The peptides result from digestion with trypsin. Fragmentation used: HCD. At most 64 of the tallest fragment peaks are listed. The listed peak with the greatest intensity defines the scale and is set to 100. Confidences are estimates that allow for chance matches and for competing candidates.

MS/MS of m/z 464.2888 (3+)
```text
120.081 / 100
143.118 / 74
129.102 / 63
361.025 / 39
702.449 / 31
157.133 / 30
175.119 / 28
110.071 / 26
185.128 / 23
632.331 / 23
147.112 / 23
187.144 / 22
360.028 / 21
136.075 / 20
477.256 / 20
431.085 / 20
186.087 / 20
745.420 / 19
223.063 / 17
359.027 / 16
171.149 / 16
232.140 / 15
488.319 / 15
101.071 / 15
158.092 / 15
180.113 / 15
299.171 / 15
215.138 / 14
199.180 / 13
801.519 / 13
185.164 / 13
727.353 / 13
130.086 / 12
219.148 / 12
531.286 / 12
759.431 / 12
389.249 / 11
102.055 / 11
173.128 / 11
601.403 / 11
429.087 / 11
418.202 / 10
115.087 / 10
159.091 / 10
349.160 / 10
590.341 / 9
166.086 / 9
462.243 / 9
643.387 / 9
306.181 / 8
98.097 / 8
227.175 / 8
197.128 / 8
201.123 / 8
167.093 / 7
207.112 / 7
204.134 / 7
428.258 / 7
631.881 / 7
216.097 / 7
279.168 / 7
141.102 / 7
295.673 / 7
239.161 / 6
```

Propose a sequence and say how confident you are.
- KPGGHLVTLVTLR [confident, 99%]

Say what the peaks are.
110.071: imm H, 158.092: y1-NH3, 175.119: y1, 295.673: b6++, 389.249: y3, 477.256: b5, 488.319: y4, 590.341: b6, 601.403: y5, 631.881: y12++, 702.449: y6, 801.519: y7

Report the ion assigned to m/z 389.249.
At m/z 389.249: y3, corresponding to the last 3 residues (TLR), charge 1+.

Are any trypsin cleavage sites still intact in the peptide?
There are none.

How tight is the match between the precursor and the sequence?
Theoretical m/z 464.2891; mass error -0.8 ppm.